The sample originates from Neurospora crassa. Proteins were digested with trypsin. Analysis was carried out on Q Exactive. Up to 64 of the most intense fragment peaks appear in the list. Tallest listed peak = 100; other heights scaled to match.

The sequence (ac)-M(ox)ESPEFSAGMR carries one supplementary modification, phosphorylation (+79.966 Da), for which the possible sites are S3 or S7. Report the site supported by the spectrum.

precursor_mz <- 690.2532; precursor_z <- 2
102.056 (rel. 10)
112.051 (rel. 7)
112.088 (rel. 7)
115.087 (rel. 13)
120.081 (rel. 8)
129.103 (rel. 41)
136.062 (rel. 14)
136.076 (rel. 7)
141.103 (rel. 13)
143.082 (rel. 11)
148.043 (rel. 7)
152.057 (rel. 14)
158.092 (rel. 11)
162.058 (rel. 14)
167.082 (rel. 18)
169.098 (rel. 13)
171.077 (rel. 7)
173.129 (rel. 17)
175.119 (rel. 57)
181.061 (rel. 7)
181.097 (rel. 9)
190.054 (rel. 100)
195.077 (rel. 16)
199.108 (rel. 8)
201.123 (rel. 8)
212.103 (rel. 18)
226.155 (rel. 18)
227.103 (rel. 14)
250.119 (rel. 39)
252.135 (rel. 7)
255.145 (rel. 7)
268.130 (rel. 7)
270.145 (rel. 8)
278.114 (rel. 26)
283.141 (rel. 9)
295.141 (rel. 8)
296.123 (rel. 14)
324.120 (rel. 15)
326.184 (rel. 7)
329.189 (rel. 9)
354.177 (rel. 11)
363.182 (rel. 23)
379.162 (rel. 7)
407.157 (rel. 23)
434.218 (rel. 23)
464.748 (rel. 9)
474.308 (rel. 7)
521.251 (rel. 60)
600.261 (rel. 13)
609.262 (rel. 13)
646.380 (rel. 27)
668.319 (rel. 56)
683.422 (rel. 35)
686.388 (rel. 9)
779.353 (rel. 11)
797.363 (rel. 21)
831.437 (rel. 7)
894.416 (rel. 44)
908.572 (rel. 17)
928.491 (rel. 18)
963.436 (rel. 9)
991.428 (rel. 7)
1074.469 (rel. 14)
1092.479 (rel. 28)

Modified at S3: (ac)-M(ox)ES(ph)PEFSAGMR. The evidence from y5 at 521.251, y6 at 668.319 and y8 at 894.416 fits S3 and not S7.

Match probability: 99%
Peak identities: 190.054 b1 | 521.251 y5 | 175.119 y1 | 668.319 y6 | 894.416 y8 | 1092.479 y10-H3PO4 | 434.218 y4 | 363.182 y3 | 797.363 y7 | 227.103 internal PE | 162.058 a1 | 158.092 y1-NH3 | 779.353 y7-H2O | 102.056 imm. E | 963.436 y9-H3PO4 | 120.081 imm. F | 199.108 internal PE-CO | 112.088 imm. R-NH3